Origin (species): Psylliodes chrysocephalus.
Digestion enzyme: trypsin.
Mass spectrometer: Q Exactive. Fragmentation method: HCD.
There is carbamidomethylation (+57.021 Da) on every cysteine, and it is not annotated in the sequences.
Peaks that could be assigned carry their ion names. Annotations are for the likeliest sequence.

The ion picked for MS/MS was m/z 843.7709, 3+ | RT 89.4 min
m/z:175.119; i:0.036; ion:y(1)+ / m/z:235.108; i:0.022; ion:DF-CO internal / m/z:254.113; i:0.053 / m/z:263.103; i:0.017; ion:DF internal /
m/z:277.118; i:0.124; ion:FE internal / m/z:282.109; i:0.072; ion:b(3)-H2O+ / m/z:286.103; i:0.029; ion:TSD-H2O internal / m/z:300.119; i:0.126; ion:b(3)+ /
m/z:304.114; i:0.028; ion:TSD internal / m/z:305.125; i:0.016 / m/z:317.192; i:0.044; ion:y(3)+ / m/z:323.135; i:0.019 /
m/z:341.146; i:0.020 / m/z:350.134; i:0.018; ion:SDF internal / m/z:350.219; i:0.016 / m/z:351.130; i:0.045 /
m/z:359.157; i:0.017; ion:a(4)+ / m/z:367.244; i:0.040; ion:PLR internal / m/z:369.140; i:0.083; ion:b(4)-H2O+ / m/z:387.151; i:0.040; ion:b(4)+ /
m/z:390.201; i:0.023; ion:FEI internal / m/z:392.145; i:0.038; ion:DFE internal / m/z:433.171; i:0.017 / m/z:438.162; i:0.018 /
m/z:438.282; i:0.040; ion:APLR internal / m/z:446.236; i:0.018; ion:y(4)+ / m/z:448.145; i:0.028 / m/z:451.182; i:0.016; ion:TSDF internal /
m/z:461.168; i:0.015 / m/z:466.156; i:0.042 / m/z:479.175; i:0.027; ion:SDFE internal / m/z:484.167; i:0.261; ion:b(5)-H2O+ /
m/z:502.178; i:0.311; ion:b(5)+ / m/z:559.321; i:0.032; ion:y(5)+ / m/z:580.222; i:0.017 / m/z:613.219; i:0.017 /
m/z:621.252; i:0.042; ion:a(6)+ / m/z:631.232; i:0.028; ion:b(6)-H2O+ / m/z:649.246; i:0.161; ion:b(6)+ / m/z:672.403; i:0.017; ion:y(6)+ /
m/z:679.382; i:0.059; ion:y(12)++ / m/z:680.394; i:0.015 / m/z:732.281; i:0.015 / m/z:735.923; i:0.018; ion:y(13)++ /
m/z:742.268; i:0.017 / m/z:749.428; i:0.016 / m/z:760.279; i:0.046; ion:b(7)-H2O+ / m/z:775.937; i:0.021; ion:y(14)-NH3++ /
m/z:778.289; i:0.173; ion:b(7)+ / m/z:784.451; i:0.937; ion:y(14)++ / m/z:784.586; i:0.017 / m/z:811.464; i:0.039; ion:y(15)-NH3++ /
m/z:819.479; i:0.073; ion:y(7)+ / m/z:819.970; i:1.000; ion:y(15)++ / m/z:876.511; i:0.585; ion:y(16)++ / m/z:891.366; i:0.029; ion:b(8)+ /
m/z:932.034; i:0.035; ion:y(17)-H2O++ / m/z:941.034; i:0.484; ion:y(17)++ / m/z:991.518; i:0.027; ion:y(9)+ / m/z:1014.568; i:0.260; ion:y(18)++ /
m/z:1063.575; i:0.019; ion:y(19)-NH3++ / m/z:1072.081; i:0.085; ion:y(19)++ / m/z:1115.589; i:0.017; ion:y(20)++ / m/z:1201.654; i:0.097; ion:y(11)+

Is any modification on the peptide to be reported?
Yes, this peptide has cyclisation to pyroglutamate on the N-terminus.

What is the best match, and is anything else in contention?
(pyro)-QSTSDFEIAPLRPLGDFILEAAR (99%)

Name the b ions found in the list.
b3, b4, b5, b6, b7 and b8.